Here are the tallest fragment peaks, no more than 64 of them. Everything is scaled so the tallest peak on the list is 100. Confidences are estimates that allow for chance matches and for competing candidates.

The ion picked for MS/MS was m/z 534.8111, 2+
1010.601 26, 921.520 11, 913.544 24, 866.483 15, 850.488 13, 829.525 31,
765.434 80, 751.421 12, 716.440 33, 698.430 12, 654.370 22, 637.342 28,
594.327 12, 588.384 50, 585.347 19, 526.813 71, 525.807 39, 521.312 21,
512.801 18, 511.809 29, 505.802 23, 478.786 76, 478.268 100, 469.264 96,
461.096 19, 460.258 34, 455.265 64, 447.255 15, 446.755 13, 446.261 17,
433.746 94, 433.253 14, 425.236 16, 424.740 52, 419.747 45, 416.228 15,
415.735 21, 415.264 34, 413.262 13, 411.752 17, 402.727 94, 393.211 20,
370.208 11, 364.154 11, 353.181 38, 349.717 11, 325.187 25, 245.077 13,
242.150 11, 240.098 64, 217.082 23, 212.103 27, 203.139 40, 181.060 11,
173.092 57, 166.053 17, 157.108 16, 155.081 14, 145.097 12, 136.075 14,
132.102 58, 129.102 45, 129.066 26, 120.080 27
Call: (pyro)-QQLQRKTAL
P(correct): 0.99
PTMs: cyclisation to pyroglutamate on the N-terminus
Theoretical neutral mass: 1067.6087 Da
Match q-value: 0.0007
Source protein: Centrosomal P4.1-associated protein (CPAP, Q9HC77)
Protein's organism: Homo sapiens
Measured neutral mass: 1067.608 Da
Assigned peaks: y1 = 132.102, int(TA-CO) = 145.097, int(TA-H2O) = 155.081, int(TA) = 173.092, y2 = 203.139, a2 = 212.103, b2 = 240.098, int(QL) = 242.150, a3 = 325.187, y6-H2O^2 = 349.717, b3 = 353.181, int(QLQ) = 370.208, int(QRK) = 413.262, y7^2 = 415.264, b7-H2O^2 = 424.740, b7-NH3^2 = 425.236, b7^2 = 433.746, b8-H2O^2 = 460.258, b8^2 = 469.264, prec-H2O^2 = 525.807, y5 = 588.384, b5 = 637.342, y6-H2O = 698.430, y6 = 716.440, b6 = 765.434, y7 = 829.525, b7 = 866.483

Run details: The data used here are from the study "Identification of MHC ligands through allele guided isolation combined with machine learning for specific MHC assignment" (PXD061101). The sample comes from Homo sapiens. The analysis was done without digesting the sample with a protease. Run on Q Exactive, fragmented with HCD.